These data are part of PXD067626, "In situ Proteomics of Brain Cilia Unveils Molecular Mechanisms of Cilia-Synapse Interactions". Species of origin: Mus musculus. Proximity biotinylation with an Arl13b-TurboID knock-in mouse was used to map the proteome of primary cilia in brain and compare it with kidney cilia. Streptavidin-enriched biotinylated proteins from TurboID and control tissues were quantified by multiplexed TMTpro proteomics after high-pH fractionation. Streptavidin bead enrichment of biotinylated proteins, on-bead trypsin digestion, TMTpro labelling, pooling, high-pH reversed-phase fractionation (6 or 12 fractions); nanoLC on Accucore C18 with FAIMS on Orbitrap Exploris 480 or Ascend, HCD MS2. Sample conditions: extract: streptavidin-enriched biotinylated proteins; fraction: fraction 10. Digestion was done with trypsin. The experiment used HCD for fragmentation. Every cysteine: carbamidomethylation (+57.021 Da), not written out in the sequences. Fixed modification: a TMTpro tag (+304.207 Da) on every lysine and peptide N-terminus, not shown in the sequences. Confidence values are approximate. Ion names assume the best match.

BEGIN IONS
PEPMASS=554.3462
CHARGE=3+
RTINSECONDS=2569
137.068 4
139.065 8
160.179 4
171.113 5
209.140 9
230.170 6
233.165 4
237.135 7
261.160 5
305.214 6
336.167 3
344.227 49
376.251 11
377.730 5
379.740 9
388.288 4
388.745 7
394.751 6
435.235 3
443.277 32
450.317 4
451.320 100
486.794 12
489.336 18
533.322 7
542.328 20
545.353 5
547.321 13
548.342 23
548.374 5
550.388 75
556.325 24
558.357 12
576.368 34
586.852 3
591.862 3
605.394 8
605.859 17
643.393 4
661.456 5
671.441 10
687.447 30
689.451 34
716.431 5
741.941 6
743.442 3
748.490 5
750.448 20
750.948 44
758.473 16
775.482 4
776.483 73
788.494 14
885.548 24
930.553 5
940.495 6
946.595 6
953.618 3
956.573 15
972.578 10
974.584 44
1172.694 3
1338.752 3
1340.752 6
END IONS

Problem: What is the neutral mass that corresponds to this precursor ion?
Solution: Taking the proton mass 1.00728 off the m/z and then multiplying by 3 gives 1660.017 Da.

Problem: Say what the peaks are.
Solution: y1 at 451.320; y2 at 550.388; y3 at 687.447; y3++ at 344.227; y4 at 788.494; y4++ at 394.751; y5 at 885.548; y5++ at 443.277; y6 at 972.578; y6++ at 486.794; y8 at 1172.694; y8++ at 586.852; y9++ at 643.393; b1 at 376.251; b2 at 489.336; b3 at 576.368; b4 at 689.451; b5 at 776.483; b7 at 974.584; b8++ at 556.325; b9++ at 605.859; b3-H2O at 558.357; b4-H2O at 671.441; b5-H2O at 758.473; b7-H2O at 956.573; b8-H2O++ at 547.321; a3 at 548.374; a4 at 661.456; a5 at 748.490; a7 at 946.595; parent-H2O+++ at 548.342; internal HV-CO at 209.140; internal HV at 237.135; internal PTH at 336.167; internal PTHV at 435.235; whole tag at 305.214

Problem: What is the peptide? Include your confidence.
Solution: ALSISPTHVK
Probability: 0.99

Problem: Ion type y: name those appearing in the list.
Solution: y1, y2, y3, y4, y5, y6, y8 and y9.

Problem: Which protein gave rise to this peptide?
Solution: Tetratricopeptide repeat protein 7B (Ttc7b, E9Q6P5), residues 756 to 765.

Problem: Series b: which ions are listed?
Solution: b1, b2, b3, b4, b5, b7, b8 and b9.